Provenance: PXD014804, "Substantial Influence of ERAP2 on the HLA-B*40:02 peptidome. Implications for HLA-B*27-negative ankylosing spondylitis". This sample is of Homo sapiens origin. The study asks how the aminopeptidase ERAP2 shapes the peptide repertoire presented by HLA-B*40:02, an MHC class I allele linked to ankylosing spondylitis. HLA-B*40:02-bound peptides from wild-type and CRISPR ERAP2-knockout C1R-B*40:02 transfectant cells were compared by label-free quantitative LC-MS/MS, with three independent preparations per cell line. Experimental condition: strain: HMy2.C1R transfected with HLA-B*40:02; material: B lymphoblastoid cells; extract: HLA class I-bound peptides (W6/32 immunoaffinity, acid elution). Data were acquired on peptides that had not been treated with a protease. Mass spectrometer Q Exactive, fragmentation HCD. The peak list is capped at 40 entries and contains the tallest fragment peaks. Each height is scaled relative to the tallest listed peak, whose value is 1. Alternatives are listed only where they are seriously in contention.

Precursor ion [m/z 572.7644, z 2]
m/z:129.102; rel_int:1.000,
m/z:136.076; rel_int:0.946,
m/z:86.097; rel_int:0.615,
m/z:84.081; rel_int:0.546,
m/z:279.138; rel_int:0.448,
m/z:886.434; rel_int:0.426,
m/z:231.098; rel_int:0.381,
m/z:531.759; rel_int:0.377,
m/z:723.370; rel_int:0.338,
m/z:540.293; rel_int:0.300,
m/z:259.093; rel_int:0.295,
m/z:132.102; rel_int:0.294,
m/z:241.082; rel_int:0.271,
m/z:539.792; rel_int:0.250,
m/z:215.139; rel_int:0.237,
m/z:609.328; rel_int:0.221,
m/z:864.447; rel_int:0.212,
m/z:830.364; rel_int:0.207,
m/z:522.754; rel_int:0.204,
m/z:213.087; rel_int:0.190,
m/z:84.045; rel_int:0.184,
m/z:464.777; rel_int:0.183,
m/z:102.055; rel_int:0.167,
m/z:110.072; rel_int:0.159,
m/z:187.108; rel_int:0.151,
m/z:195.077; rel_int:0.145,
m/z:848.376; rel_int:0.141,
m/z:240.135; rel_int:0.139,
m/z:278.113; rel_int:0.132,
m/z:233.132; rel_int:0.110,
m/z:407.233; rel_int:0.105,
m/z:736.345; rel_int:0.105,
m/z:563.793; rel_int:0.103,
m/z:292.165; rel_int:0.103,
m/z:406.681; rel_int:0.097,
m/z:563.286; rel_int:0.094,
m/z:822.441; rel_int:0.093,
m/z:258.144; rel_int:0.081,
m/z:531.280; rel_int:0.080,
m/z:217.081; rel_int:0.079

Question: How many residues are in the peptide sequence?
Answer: A total of 9 residues.

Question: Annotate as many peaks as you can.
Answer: 132.102 is y1 +L, 279.138 is y2 +M[Oxidation], 609.328 is y5 +KTT, 723.370 is y6 +N, 886.434 is y7 +Y, 259.093 is b2 +EE, 215.139 is y2-CH4SO, 822.441 is y7-CH4SO, 241.082 is b2-H2O, 848.376 is b7-H2O, 102.055 is a1, 231.098 is a2, 278.113 is int. YN, 84.045 is Imm-E-H2O, 84.081 is Imm-K-NH3, 86.097 is Imm-L/I, 136.076 is Imm-Y

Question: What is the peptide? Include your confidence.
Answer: EEYNKTTM[Oxidation]L
Confidence in the match: firm
Could also be: none